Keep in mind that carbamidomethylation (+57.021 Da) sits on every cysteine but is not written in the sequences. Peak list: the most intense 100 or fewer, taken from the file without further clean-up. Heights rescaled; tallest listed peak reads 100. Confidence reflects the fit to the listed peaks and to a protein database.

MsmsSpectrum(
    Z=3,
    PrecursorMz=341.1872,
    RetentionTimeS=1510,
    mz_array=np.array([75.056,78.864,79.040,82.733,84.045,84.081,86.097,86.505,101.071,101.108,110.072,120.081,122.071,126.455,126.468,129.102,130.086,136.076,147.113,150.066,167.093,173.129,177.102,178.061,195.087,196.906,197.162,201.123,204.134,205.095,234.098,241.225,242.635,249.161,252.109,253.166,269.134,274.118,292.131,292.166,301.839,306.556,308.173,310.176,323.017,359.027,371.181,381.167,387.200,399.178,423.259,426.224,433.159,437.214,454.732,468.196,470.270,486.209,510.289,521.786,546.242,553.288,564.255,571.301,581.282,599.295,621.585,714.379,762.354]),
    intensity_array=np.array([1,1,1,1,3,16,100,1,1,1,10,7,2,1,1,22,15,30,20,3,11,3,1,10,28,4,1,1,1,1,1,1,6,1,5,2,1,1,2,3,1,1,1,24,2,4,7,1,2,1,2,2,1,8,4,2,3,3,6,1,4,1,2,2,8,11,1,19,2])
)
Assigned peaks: 147.113 -> y_1 +K; 310.176 -> y_2 +Y; 423.259 -> y_3 +L; 510.289 -> y_4 +S; 714.379 -> y_6 +GF; 426.224 -> y_7(2+) +H; 454.732 -> y_8(2+) +G; 308.173 -> b_3 +IGH; 599.295 -> b_6 +GFS; 129.102 -> y_1-H2O; 130.086 -> y_1-NH3; 292.166 -> y_2-H2O; 581.282 -> b_6-H2O; 571.301 -> a_6; 167.093 -> internal-GH-CO; 173.129 -> internal-SL-CO; 177.102 -> internal-GF-CO; 195.087 -> internal-GH; 201.123 -> internal-SL; 205.095 -> internal-GF; 252.109 -> internal-GHG; 274.118 -> internal-GFS-H2O; 292.131 -> internal-GFS; 399.178 -> internal-GHGF; 84.081 -> K-NH3 immonium; 86.097 -> L/I immonium; 101.108 -> K immonium; 110.072 -> H immonium; 120.081 -> F immonium; 136.076 -> Y immonium
Possible sequences:
#1 IGHGFSLYK (99%)
Modifications: none
Calculated mass: 1020.5393 Da
Precursor error: +0.5 ppm
Bond coverage: 7 of 8
Source protein: adenosine deaminase (SMACR_07514, A0A8S9A2S0)
Location: 440-448

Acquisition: The sample material stems from Sordaria macrospora. Sample details: strain: R19027 (wild type); genotype: wild type; genome: PRJNA391581; material: mycelium; time: 7 days; medium: BMM liquid medium; method: trypsin digestion, pH 8. Peptides were generated by digestion with trypsin.